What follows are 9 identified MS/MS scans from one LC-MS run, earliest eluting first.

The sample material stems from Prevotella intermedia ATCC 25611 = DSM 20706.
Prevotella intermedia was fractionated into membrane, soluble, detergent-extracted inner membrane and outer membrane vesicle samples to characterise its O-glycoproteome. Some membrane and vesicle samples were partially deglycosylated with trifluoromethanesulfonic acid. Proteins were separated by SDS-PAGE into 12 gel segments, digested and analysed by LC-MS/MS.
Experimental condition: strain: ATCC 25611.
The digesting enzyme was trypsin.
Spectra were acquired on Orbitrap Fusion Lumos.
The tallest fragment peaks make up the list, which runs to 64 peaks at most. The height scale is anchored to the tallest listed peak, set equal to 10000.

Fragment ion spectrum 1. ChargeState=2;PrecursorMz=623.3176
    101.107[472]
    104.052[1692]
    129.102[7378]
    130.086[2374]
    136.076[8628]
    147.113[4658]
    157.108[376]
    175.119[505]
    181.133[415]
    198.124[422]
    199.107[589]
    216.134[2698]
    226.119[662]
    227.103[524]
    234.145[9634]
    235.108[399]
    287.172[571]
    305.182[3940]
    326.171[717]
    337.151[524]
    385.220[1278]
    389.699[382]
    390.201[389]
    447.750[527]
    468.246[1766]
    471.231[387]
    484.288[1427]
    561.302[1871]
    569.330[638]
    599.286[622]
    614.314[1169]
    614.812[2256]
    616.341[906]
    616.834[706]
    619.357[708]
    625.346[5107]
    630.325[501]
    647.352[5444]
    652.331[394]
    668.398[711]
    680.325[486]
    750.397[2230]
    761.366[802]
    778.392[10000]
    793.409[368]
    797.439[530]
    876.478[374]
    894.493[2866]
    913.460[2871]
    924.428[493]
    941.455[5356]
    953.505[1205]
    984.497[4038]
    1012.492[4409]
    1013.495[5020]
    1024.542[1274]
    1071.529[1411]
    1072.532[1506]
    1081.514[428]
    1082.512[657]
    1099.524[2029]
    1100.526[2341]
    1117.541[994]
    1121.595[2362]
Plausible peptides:
1. RVEVYMYASK, 0.99
Matched peaks: {"y1": 147.113, "y2": 234.145, "y3": 305.182, "y4": 468.246, "y5": 599.286, "b3": 385.220, "b4": 484.288, "b5": 647.352, "b6": 778.392, "b6(2+)": 389.699, "b7": 941.455, "b7(2+)": 471.231, "b8": 1012.492, "b9": 1099.524, "y1-H2O": 129.102, "y1-NH3": 130.086, "y2-H2O": 216.134, "y3-H2O": 287.172, "b5-NH3": 630.325, "b6-NH3": 761.366, "b7-NH3": 924.428, "b9-H2O": 1081.514, "a5": 619.357, "a6": 750.397, "a7": 913.460, "a8": 984.497, "a9": 1071.529, "precursor-H2O(2+)": 614.314, "int YA": 235.108, "immonium K": 101.107, "immonium M": 104.052, "immonium Y": 136.076, "b8 13C": 1013.495, "a9 13C": 1072.532, "b9 13C": 1100.526}

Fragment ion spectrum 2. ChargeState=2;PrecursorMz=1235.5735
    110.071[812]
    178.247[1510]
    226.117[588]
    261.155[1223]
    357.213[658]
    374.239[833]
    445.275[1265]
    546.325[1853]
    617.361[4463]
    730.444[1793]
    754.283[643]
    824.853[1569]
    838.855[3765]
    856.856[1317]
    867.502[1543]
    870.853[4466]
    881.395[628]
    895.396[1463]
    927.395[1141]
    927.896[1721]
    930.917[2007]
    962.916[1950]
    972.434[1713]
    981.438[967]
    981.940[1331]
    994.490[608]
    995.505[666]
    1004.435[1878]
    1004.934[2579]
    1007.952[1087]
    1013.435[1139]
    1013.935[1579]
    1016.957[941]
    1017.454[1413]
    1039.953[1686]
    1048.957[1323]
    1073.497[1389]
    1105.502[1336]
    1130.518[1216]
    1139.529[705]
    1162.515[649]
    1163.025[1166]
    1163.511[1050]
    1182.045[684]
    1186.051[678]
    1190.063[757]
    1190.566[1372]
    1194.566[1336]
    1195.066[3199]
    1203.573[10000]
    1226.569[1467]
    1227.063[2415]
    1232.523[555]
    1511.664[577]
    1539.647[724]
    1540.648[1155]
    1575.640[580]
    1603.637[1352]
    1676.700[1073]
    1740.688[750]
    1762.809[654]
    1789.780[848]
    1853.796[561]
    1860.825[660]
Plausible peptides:
1. M[Oxidation]GYDRDVNGGSGASGYHIATALNK, 0.90
Matched peaks: {"y2": 261.155, "y3": 374.239, "y4": 445.275, "y5": 546.325, "y6": 617.361, "y7": 730.444, "y8": 867.502, "y20(2+)": 994.490, "b6": 754.283, "b16": 1603.637, "b17": 1740.688, "b17(2+)": 870.853, "b18": 1853.796, "b18(2+)": 927.395, "b19(2+)": 962.916, "b20(2+)": 1013.435, "b21(2+)": 1048.957, "b22(2+)": 1105.502, "b23(2+)": 1162.515, "y3-NH3": 357.213, "b13-CH4SO": 1232.523, "b16-CH4SO": 1539.647, "b17-CH4SO": 1676.700, "b18-CH4SO": 1789.780, "b19-CH4SO": 1860.825, "b20-H2O(2+)": 1004.435, "b20-NH3(2+)": 1004.934, "b21-H2O(2+)": 1039.953, "a16": 1575.640, "precursor-CH4SO(2+)": 1203.573, "precursor-H2O(2+)": 1226.569, "precursor-NH3(2+)": 1227.063, "immonium H": 110.071, "b18(2+) 13C": 927.896, "b20(2+) 13C": 1013.935, "b23(2+) 13C": 1163.025, "b16-CH4SO 13C": 1540.648}

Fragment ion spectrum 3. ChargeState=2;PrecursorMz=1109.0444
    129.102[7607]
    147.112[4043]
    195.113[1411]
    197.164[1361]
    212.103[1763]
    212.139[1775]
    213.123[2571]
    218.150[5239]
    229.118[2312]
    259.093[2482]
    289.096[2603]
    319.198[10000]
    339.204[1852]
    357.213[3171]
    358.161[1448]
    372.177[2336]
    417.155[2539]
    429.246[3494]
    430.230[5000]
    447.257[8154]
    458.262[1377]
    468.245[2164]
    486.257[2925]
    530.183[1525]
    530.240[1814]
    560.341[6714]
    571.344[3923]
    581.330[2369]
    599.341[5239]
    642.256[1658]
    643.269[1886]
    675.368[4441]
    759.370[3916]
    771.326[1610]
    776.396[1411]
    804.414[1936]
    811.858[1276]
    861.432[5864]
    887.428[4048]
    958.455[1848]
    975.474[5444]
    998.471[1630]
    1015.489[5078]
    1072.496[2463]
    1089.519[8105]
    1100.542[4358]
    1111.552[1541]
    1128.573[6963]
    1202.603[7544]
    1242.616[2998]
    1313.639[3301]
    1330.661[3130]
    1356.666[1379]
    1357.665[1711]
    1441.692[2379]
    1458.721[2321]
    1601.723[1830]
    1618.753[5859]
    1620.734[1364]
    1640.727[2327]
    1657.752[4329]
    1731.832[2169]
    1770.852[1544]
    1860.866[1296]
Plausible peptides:
1. KVEELC[Carbamidomethyl]QQLNNGEDIQTAK, 0.99
Matched peaks: {"y1": 147.112, "y2": 218.150, "y3": 319.198, "y4": 447.257, "y5": 560.341, "y6": 675.368, "y7": 804.414, "y8": 861.432, "y9": 975.474, "y10": 1089.519, "y11": 1202.603, "y12": 1330.661, "y13": 1458.721, "y14": 1618.753, "y15": 1731.832, "y16": 1860.866, "b3": 357.213, "b4": 486.257, "b5": 599.341, "b6": 759.370, "b7": 887.428, "b8": 1015.489, "b9": 1128.573, "b10": 1242.616, "b11": 1356.666, "b14": 1657.752, "y1-H2O": 129.102, "y4-H2O": 429.246, "y4-NH3": 430.230, "y9-NH3": 958.455, "y10-NH3": 1072.496, "y12-NH3": 1313.639, "y13-NH3": 1441.692, "y14-NH3": 1601.723, "b3-H2O": 339.204, "b4-H2O": 468.245, "b5-H2O": 581.330, "b8-NH3": 998.471, "b9-NH3": 1111.552, "b14-NH3": 1640.727, "a4": 458.262, "a5": 571.344, "precursor-NH3(2+)": 1100.542, "int VE": 229.118, "int EE": 259.093, "int C[Carbamidomethyl]Q": 289.096, "int VEE": 358.161, "int EEL": 372.177, "int C[Carbamidomethyl]QQ": 417.155, "int LC[Carbamidomethyl]QQ": 530.240, "b11 13C": 1357.665}

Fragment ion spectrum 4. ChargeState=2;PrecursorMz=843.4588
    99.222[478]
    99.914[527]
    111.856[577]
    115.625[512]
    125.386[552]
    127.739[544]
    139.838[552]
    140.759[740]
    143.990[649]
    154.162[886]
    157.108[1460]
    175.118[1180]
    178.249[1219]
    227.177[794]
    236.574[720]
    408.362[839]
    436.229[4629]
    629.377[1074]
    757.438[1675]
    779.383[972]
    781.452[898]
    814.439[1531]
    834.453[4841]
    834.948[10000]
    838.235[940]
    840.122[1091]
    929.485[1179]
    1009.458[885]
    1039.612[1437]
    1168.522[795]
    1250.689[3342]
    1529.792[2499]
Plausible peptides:
1. RPYIVQPLAPDNFR, 0.90
Matched peaks: {"y1": 175.118, "y3": 436.229, "y8": 929.485, "y13": 1529.792, "b5": 629.377, "b6": 757.438, "b11": 1250.689, "y1-H2O": 157.108, "precursor-H2O(2+)": 834.453, "precursor-NH3(2+)": 834.948}

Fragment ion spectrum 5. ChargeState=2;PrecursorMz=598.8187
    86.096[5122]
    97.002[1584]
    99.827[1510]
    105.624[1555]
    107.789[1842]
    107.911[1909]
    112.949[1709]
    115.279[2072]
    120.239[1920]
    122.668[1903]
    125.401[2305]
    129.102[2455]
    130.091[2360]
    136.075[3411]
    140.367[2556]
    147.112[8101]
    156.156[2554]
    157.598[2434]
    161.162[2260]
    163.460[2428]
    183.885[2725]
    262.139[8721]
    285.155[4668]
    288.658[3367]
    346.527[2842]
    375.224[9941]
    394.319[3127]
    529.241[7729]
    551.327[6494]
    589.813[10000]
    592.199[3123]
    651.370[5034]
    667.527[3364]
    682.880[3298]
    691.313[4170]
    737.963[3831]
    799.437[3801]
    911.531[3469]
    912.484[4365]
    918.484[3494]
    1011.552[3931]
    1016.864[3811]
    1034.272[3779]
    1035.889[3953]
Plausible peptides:
1. QGVNFYIIDK, 0.99
Matched peaks: {"y1": 147.112, "y2": 262.139, "y3": 375.224, "y5": 651.370, "y7": 912.484, "y8": 1011.552, "b3": 285.155, "y1-H2O": 129.102, "b5-NH3": 529.241, "b6-H2O": 691.313, "precursor-H2O(2+)": 589.813, "immonium L/I": 86.096, "immonium Y": 136.075}

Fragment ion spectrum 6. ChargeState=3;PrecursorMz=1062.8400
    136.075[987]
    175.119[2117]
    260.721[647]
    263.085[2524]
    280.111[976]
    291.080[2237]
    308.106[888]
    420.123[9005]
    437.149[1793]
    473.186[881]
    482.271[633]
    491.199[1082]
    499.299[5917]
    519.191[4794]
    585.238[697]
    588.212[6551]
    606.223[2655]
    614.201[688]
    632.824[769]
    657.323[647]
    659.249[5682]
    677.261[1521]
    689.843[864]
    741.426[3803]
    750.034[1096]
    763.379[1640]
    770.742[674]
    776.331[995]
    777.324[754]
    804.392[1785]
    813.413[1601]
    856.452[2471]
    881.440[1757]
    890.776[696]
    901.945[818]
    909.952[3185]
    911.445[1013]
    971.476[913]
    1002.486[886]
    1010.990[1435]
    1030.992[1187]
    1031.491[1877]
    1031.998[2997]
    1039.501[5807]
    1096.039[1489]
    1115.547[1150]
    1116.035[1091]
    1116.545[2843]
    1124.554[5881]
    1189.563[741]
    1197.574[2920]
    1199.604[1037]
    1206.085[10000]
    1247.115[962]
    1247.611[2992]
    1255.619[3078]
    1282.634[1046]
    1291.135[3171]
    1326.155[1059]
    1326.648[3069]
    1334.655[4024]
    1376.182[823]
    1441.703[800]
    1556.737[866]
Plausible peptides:
1. C[Carbamidomethyl]FEVSAVYGLGWGHVFNHRDNLEPINR, 0.90
Matched peaks: {"y1": 175.119, "y4": 499.299, "y6": 741.426, "y16(2+)": 1002.486, "y20(2+)": 1197.574, "y21(2+)": 1247.115, "y22(2+)": 1282.634, "y23(2+)": 1326.155, "b2": 308.106, "b3": 437.149, "b18(2+)": 1030.992, "y4-NH3": 482.271, "a2": 280.111, "immonium Y": 136.075, "b18(2+) 13C": 1031.491, "b18(2+) 13C2": 1031.998, "y23(2+) 13C": 1326.648}

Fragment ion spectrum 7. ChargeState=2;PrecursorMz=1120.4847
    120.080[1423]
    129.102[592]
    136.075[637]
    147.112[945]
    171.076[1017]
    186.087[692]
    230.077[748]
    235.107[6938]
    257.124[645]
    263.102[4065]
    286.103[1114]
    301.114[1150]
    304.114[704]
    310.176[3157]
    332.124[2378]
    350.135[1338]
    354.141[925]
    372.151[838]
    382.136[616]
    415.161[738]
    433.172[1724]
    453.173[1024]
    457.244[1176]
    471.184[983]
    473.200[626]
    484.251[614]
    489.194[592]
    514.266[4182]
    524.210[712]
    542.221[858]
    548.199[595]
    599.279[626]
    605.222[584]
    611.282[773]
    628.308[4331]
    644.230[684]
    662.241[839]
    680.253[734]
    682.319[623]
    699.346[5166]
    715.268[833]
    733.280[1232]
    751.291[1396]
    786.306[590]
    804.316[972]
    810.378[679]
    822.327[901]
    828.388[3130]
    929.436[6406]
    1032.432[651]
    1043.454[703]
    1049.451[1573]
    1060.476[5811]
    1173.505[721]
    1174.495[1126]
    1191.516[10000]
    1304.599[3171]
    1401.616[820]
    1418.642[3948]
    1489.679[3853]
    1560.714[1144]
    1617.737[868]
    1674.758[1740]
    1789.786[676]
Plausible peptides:
1. DFSTDGGAANIMMTEANGFYK, 0.99
Matched peaks: {"y1": 147.112, "y2": 310.176, "y3": 457.244, "y4": 514.266, "y5": 628.308, "y6": 699.346, "y7": 828.388, "y8": 929.436, "y9": 1060.476, "y10": 1191.516, "y11": 1304.599, "y12": 1418.642, "y13": 1489.679, "y14": 1560.714, "y15": 1617.737, "y16": 1674.758, "y17": 1789.786, "b2": 263.102, "b3": 350.135, "b7": 680.253, "b8": 751.291, "b9": 822.327, "b11": 1049.451, "y1-H2O": 129.102, "y5-NH3": 611.282, "y6-NH3": 682.319, "y7-H2O": 810.378, "y9-NH3": 1043.454, "y10-H2O": 1173.505, "y10-NH3": 1174.495, "y12-NH3": 1401.616, "b3-H2O": 332.124, "b4-H2O": 433.172, "b5-H2O": 548.199, "b6-H2O": 605.222, "b7-H2O": 662.241, "b8-H2O": 733.280, "b9-H2O": 804.316, "b11-NH3": 1032.432, "a2": 235.107, "int AN": 186.087, "int DGG": 230.077, "int AAN": 257.124, "int STD-H2O": 286.103, "int DGGA": 301.114, "int STD": 304.114, "int EANG": 372.151, "immonium F": 120.080, "immonium Y": 136.075}

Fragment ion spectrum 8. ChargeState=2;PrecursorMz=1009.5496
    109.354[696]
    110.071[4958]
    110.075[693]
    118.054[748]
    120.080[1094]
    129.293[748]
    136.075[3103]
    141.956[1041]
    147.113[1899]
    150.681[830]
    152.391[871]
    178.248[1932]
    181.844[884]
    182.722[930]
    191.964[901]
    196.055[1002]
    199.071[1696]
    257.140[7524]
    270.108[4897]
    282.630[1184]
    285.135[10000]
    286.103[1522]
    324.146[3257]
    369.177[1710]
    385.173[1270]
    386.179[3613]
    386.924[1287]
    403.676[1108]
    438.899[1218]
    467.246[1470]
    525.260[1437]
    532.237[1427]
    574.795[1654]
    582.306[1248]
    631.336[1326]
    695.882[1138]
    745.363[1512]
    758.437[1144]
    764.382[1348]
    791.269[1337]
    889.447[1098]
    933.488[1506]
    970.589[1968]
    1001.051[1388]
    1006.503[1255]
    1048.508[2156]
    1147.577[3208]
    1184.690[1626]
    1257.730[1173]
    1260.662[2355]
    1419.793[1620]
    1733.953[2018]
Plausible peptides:
1. HFTLTYAVDVIEANALIK, 0.90
Matched peaks: {"y1": 147.113, "y7": 758.437, "y9": 970.589, "y11": 1184.690, "y16": 1733.953, "b2": 285.135, "b3": 386.179, "b8": 933.488, "b9": 1048.508, "b10": 1147.577, "b11": 1260.662, "b5-H2O": 582.306, "b6-H2O": 745.363, "a2": 257.140, "immonium H": 110.071, "immonium F": 120.080, "immonium Y": 136.075}

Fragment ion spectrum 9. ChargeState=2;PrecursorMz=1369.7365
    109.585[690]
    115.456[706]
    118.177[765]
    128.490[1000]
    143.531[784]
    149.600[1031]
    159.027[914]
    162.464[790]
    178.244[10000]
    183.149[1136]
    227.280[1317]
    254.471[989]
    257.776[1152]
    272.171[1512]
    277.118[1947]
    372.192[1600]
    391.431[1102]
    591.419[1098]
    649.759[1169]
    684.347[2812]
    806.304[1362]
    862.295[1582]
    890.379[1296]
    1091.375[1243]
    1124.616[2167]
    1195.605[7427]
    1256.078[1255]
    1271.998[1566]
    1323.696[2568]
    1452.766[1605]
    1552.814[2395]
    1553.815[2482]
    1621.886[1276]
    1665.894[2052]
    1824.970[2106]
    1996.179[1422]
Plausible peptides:
1. EFITPITLSALTQKPVISDFFSQR, 0.90
Matched peaks: {"y5": 684.347, "y10": 1195.605, "y11": 1323.696, "y13": 1552.814, "y14": 1665.894, "y20(2+)": 1124.616, "b2": 277.118, "b3-H2O": 372.192, "y13 13C": 1553.815}